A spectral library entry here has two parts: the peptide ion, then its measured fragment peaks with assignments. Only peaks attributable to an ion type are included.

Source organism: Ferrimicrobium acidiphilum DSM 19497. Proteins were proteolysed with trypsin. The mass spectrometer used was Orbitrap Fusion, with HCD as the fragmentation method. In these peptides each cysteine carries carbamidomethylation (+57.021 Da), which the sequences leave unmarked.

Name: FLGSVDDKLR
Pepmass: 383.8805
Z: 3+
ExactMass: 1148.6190
# m/z,abundance %,annotation
117.0656,4.03,int(GS-28)
120.0803,100.00,Imm-F
145.0603,7.68,int(GS)
159.1127,9.05,int(SV-28)
171.1118,2.86,int(LG)
175.1183,10.76,y1
187.1074,5.40,int(SV)
233.1643,45.78,a2
258.1472,3.08,int(LGS)
261.1599,5.88,b2
266.1656,9.48,y4(2+)
288.2031,11.86,y2
323.6788,9.91,y5(2+)
359.1571,4.67,int(DDK)
373.2132,20.81,y6(2+)
416.2978,18.27,y3
416.7292,20.58,y7(2+)
436.2357,11.61,y8-18(2+)
445.2403,61.33,y8(2+)
501.7825,10.19,y9(2+)
531.3243,27.66,y4
628.3429,5.15,y5-18
629.3298,3.88,y5-17
646.3518,85.74,y5
745.4227,22.06,y6
832.4514,6.90,y7
889.4740,14.21,y8
Posterior probability: 99%

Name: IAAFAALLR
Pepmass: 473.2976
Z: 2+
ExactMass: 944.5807
# m/z,abundance %,annotation
120.0803,46.56,Imm-F
157.1331,32.40,a2
175.1184,9.72,y1
185.1280,39.06,b2
191.1171,9.23,int(AF-28)
219.1106,4.62,int(AF)
256.1653,15.39,b3
271.1772,4.39,y2-17
290.1495,5.12,int(AAF)
401.2884,5.46,y3
543.3611,45.02,y5
690.4305,36.21,y6
761.4670,100.00,y7
832.5050,54.49,y8
Posterior probability: 99%

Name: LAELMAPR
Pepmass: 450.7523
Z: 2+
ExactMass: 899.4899
# m/z,abundance %,annotation
102.0548,3.87,Imm-E
104.0526,4.92,Imm-M
157.1335,46.31,a2
158.0927,2.04,y1-17
173.0927,3.58,int(AE-28)
175.1188,10.71,y1
185.1284,49.51,b2
201.0871,8.89,int(AE)
215.1394,7.57,int(EL-28)
237.6287,1.79,y4(2+)
243.1350,4.97,int(EL)
255.1452,18.51,y2-17
272.1715,17.64,y2
286.1770,4.09,a3
314.1711,24.65,b3
326.1821,5.86,y3-17
343.2091,29.39,y3
356.1638,8.06,int(ELM-18)
374.1719,1.63,int(ELM)
399.2600,1.98,a4
427.2546,2.65,b4
445.2133,1.84,int(AELM)
474.2491,63.92,y4
587.3330,67.43,y5
698.3635,8.67,y6-18
716.3752,100.00,y6
769.4052,2.47,y7-18
787.4117,63.04,y7
Posterior probability: 99%

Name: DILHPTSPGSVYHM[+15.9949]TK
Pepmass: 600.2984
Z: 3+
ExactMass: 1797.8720
# m/z,abundance %,annotation
201.1224,22.98,a2
229.1174,23.54,b2
235.1185,8.24,int(HP)
251.1485,12.53,int(LH)
268.1283,8.69,int(PTS-18)
286.1383,6.61,int(PTS)
348.1618,17.13,y5(2+)
395.1947,11.38,y3
397.6956,9.33,y6(2+)
441.2138,8.27,y7(2+)
451.2658,20.80,a4
479.2610,45.74,b4
486.5658,16.02,y13(3+)
503.2538,8.25,b10(2+)
518.2518,28.10,y9(2+)
524.2646,6.57,y14(3+)
532.2551,27.96,y4
561.7667,13.60,y10(2+)
578.9654,16.74,parent-64(3+)
594.2958,14.08,parent-18(3+)
594.6288,16.86,parent-17(3+)
628.8162,17.56,y12-64(2+)
631.3226,17.29,y5-64
651.8115,11.57,y12-18(2+)
660.8176,100.00,y12(2+)
695.3192,52.33,y5
720.3432,13.04,y13-18(2+)
720.8424,14.22,y13-18(2+) isotope
729.3513,21.74,y13(2+)
729.8477,23.70,y13(2+) isotope
746.3816,14.25,b7-18
764.3944,26.27,b7
785.8888,7.04,y14(2+)
786.3905,8.68,y14(2+) isotope
794.3874,13.18,y6
881.4193,10.67,y7
918.4675,21.54,b9
938.4426,11.18,y8
987.4935,21.68,b10-18
1005.5022,33.08,b10
1035.4910,23.27,y9
1104.5671,18.08,b11
1122.5332,6.98,y10
Posterior probability: 99%

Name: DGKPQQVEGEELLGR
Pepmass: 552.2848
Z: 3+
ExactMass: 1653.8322
# m/z,abundance %,annotation
159.0764,2.98,int(EG-28)
175.1192,3.74,y1
186.1241,3.55,int(GK)
187.0715,8.37,int(EG)
201.1237,2.25,int(VE-28)
226.1192,5.02,int(PQ)
229.1186,5.06,int(VE)
232.1408,26.03,y2
263.6357,2.88,b5(2+)
283.1409,6.35,b3-18
298.1043,3.33,int(EGE-18)
301.1512,4.61,b3
316.1144,5.41,int(EGE)
318.6592,2.71,b6-18(2+)
319.1526,4.90,b6-17(2+)
327.6646,22.81,b6(2+)
345.2249,31.08,y3
354.1771,8.54,int(PQQ)
368.6852,2.46,b7-17(2+)
377.1989,4.61,b7(2+)
453.2463,7.32,int(PQQV)
458.3094,29.83,y4
509.2397,2.48,b5-17
526.2621,16.65,b5
556.2921,3.05,y10-18(2+)
569.3407,4.26,y5-18
582.2891,6.41,int(PQQVE)
587.3524,41.43,y5
599.2765,2.80,b11(2+)
636.3109,3.34,b6-18
637.2954,9.80,b6-17
639.3122,2.29,int(PQQVEG)
654.3214,59.52,b6
677.8527,4.77,y12(2+)
678.3538,5.51,y12(2+) isotope
716.3965,16.48,y6
735.3779,2.35,b7-18
736.3657,4.88,b7-17
753.3902,26.98,b7
755.4044,7.53,y7-18
773.4156,100.00,y7
865.4092,2.38,b8-17
882.4316,12.63,b8
884.4474,19.24,y8-18
902.4579,79.79,y8
939.4515,7.24,b9
1001.5254,15.72,y9
1051.4783,2.35,b10-17
1068.4932,5.67,b10
1197.5352,7.44,b11
1310.6130,2.29,b12
Posterior probability: 99%